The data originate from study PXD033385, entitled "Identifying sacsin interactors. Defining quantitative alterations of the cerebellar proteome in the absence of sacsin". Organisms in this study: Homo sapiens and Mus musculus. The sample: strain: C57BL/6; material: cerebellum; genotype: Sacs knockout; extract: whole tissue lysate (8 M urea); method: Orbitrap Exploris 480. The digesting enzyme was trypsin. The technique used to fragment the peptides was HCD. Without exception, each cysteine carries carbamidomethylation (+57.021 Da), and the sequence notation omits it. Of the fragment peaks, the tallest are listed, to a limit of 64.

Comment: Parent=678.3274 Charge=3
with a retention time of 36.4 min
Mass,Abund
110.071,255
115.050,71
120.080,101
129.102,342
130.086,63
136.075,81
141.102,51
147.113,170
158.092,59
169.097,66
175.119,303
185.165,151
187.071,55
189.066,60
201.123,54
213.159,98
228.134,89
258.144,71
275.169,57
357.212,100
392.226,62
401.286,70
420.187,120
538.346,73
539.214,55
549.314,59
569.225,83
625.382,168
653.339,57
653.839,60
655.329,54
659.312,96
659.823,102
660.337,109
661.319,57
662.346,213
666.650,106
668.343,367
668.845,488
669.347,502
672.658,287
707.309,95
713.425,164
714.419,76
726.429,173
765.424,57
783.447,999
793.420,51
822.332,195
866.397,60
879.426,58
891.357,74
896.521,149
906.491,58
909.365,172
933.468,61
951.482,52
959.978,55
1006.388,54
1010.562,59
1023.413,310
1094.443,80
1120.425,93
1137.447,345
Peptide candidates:
* (carb)-AGSRYEDSNNLGTSHLLR: 80%
Peak labels:
175.12 y1
401.29 y3
538.35 y4
625.38 y5
726.43 y6
783.45 y7
392.23 y7 2+
896.52 y8
1010.56 y9
959.98 y17 2+
115.05 b1
707.31 b6
822.33 b7
909.37 b8
1023.41 b9
1137.45 b10
569.23 b10 2+
158.09 y1-NH3
765.42 y7-H2O
655.33 y12-NH3 2+
879.43 y15-NH3 2+
891.36 b8-H2O
1006.39 b9-NH3
1120.43 b10-NH3
672.66 precursor-NH3 3+
228.13 int NL
110.07 imm H
136.08 imm Y